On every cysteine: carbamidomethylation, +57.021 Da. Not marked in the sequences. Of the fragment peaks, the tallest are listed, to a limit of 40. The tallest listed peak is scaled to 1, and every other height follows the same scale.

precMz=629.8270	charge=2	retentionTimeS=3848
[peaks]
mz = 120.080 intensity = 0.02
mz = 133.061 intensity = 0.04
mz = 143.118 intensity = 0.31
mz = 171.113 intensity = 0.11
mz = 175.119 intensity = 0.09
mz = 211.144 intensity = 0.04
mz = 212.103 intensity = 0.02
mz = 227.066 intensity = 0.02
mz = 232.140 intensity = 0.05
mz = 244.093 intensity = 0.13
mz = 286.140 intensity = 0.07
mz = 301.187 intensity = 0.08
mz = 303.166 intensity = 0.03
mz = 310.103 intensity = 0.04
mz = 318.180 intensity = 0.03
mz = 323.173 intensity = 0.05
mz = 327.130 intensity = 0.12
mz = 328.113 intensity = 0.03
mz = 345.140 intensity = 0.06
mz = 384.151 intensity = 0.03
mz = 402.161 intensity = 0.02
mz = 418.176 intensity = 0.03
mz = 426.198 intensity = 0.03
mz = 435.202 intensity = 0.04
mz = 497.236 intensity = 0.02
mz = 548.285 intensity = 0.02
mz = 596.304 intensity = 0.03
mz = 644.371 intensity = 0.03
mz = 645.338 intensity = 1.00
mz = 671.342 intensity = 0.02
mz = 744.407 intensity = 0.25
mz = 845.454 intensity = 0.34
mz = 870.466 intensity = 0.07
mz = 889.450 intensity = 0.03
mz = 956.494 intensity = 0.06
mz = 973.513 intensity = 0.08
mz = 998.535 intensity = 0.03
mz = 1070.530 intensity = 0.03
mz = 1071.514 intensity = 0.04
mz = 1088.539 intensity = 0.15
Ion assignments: 143.118: a2, 171.113: b2, 175.119: y1, 211.144: internal-PL, 244.093: internal-DQ, 286.140: b3, 323.173: y5^2+, 327.130: internal-DQT-H2O, 345.140: internal-DQT, 418.176: y3-NH3, 435.202: y3, 497.236: b5-H2O, 548.285: y4, 596.304: b6-H2O, 645.338: y5, 744.407: y6, 845.454: y7, 956.494: y8-NH3, 973.513: y8, 1070.530: y9-H2O, 1071.514: y9-NH3, 1088.539: y9
Plausible peptides:
- GIDQTVPLMER | 0.99
Modified residues: none; Theoretical neutral mass: 1257.6387 Da; Precursor mass error: +0.6 ppm; Cleavages seen: 8 of 10; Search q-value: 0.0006; Source protein: BLOC-1-related complex subunit 5 (Borcs5, Q9D920); Residues: 162-172; Observed mass: 1257.639 Da; Stretches of unproven order: G1-I2, M9-E10

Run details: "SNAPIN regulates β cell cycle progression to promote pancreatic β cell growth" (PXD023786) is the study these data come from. Sample origin: Mus musculus. The sample: strain: Min6; material: pancreatic beta cell line cells; treatment: anti-Flag pull-down; extract: Flag immunoprecipitation eluate. The protein sample was treated with trypsin for digestion. Instrument used: Orbitrap Fusion Lumos. Fragmentation used: HCD.